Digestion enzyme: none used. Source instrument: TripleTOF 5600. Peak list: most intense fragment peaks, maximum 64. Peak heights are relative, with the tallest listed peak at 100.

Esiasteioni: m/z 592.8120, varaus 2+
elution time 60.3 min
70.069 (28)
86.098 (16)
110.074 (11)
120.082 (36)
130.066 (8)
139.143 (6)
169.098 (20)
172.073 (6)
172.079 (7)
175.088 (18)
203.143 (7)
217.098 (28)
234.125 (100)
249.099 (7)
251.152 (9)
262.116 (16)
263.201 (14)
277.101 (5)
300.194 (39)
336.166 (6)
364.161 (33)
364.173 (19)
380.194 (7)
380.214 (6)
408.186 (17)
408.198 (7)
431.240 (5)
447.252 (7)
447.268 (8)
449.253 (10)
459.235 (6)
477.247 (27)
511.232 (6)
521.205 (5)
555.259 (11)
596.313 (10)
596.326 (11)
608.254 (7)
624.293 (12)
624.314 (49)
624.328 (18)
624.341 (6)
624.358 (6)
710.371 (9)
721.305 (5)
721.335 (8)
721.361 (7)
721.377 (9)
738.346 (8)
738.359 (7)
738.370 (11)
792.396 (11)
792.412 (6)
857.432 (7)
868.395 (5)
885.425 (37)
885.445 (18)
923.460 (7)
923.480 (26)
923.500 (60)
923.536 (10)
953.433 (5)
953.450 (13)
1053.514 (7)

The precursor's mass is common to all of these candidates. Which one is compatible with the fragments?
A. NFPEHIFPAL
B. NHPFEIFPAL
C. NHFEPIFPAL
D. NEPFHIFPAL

A
Matched b and y ions stand at 8 for A, 6 for B, 6 for C and 6 for D.

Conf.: 99%
Annotation: L/I immonium 86.098, H immonium 110.074, F immonium 120.082, y2 203.143, a2 234.125, b2 262.116, y3 300.194, int. PEH 364.161, int. EHI 380.194, y4 447.268, int. PEHI 477.247, int. FPEH 511.232, b5-NH3 608.254, int. PEHIF 624.314, b6-NH3 721.335, b6 738.359, a7 857.432, b7-NH3 868.395, b7 885.425, y8 923.500, b9 1053.514